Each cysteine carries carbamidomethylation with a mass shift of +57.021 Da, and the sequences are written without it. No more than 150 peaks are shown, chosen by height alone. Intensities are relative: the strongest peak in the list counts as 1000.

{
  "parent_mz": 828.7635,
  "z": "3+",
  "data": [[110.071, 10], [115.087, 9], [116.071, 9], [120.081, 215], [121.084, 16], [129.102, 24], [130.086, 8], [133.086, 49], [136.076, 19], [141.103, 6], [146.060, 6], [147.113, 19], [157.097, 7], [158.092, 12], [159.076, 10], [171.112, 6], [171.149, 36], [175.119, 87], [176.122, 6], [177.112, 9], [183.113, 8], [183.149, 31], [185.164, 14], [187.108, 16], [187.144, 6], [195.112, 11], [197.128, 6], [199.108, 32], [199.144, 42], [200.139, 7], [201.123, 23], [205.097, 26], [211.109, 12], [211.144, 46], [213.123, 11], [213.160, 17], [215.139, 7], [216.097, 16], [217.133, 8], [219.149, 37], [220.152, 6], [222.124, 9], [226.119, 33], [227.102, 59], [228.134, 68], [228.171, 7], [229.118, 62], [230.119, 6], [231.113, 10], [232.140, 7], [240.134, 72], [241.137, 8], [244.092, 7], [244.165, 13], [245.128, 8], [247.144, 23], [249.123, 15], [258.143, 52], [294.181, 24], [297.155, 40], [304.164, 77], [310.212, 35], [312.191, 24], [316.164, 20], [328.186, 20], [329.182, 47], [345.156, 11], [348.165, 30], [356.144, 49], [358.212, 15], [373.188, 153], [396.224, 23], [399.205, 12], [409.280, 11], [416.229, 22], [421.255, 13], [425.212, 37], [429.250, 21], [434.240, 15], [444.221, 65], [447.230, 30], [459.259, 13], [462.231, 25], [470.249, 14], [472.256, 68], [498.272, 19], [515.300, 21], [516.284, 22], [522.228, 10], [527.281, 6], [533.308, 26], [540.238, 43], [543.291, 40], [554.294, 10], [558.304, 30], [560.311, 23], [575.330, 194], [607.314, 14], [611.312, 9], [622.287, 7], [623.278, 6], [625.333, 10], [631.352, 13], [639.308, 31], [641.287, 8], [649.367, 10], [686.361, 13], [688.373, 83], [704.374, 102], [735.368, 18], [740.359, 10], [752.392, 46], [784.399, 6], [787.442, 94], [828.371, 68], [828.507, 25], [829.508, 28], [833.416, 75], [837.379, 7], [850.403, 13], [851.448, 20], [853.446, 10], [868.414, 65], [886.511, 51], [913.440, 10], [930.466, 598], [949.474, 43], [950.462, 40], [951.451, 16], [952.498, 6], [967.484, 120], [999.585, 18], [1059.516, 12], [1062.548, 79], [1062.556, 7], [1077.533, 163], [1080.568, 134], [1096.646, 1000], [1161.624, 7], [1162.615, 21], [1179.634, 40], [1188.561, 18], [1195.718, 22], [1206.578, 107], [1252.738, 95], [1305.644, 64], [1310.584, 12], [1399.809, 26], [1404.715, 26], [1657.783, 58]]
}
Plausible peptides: {"LNTPQAQDVIVVEFPEEPLW[Trp->Kynurenin]R": "90%"}
Modified residues: oxidation to kynurenine on W20; Calculated monoisotopic mass: 2483.2696 Da; Error: -0.4 ppm; Explained intensity: 51%; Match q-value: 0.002; Observed mass: 2483.269 Da; Residues whose order the peaks leave open: L1-N2, P4-Q5, Q7-D8, P18-W20
Ions assigned:
- y1, 175.119
- y4, 575.330
- y5, 704.374
- y6, 833.416
- y7, 930.466
- y8, 1077.533
- y9, 1206.578
- y10, 1305.644
- y11, 1404.715
- b2, 228.134
- b3, 329.182
- b5, 554.294
- b6, 625.333
- b8, 868.414
- b9, 967.484
- b10, 1080.568
- b11, 1179.634
- y1-NH3, 158.092
- y2-NH3, 348.165
- y4-NH3, 558.304
- y5-H2O, 686.361
- y7-NH3, 913.440
- y8-H2O, 1059.516
- y9-H2O, 1188.561
- b2-NH3, 211.109
- b6-H2O, 607.314
- b8-H2O, 850.403
- b9-H2O, 949.474
- b9-NH3, 950.462
- b10-H2O, 1062.548
- b11-H2O, 1161.624
- b11-NH3, 1162.615
- a2, 200.139
- int(TP-CO), 171.112
- int(VV-CO), 171.149
- int(PL-CO), 183.149
- int(VI-CO), 185.164
- int(TP), 199.108
- int(VV), 199.144
- int(VE-CO), 201.123
- int(PL), 211.144
- int(VI), 213.160
- int(NT), 216.097
- int(FP-CO), 217.133
- int(PQ), 226.119
- int(PE), 227.102
- int(VE), 229.118
- int(QD), 244.092
- int(FP), 245.128
- int(PQA), 297.155
- int(LW[Trp->Kynurenin]), 304.164
- int(DVI), 328.186
- int(PEE), 356.144
- int(PQAQ), 425.212
- int(PQAQD), 540.238
- int(PQAQDV), 639.308
- imm F, 120.081
- imm F 13C, 121.084
- y1 13C, 176.122
- int(VE) 13C, 230.119

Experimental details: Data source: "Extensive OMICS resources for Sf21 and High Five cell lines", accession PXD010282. The study's record names Spodoptera frugiperda and Trichoplusia ni. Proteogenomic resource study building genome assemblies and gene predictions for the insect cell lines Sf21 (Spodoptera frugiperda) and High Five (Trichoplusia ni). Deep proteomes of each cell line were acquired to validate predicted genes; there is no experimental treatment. Recorded for this sample: strain: Sf21; material: cells; extract: tryptic peptides, high pH reversed-phase prefractionated; method: MaxQuant Andromeda peak list, HCD FTMS. Protease used: trypsin. Fragment m/z values are singly charged equivalents where a charge could be assigned, and as recorded otherwise.